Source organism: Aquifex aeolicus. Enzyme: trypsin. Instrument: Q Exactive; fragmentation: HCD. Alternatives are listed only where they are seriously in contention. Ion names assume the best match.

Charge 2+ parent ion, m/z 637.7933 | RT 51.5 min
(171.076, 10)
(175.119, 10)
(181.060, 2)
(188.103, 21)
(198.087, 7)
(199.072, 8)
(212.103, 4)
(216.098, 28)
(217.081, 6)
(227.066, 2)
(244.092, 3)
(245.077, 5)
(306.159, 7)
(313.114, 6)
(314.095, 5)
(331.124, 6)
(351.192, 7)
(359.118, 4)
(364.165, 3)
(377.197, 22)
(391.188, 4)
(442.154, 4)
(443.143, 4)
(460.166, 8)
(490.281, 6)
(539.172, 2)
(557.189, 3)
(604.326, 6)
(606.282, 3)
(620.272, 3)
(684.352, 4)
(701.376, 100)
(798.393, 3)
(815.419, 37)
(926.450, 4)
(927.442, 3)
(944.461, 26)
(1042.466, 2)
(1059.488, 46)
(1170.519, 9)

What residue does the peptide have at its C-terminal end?
R = arginine.

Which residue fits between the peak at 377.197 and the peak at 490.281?
A residue mass of 113.084, that of leucine or isoleucine (L/I), matches the observed gap of 113.084.

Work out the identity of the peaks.
ion	m/z
y1 +R	175.12
y2 +M	306.16
y3 +A	377.20
y4 +I	490.28
y5 +N	604.33
y6 +P	701.38
y6^2	351.19
y7 +N	815.42
y8 +E	944.46
y9 +D	1059.49
b2 +NT	216.10
b3 +D	331.12
b4 +E	460.17
y6-17	684.35
y7-17	798.39
y8-18	926.45
y8-17	927.44
y9-17	1042.47
b2-18	198.09
b2-17	199.07
b3-18	313.11
b3-17	314.10
b4-18	442.15
b4-17	443.14
b5-17	557.19
a2	188.10
internal NP	212.10
internal TD	217.08
internal DE-18	227.07
internal EN	244.09
internal DE	245.08
internal DEN	359.12

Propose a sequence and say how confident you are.
NTDENPNIAMR
Confidence: 99%
Lower-ranked matches: none

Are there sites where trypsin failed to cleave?
Zero.

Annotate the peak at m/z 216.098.
m/z 216.098: b2, the first 2 residues (NT), charge 1+.

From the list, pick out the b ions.
b2, b3 and b4.

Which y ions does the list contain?
y1, y2, y3, y4, y5, y6, y7, y8 and y9.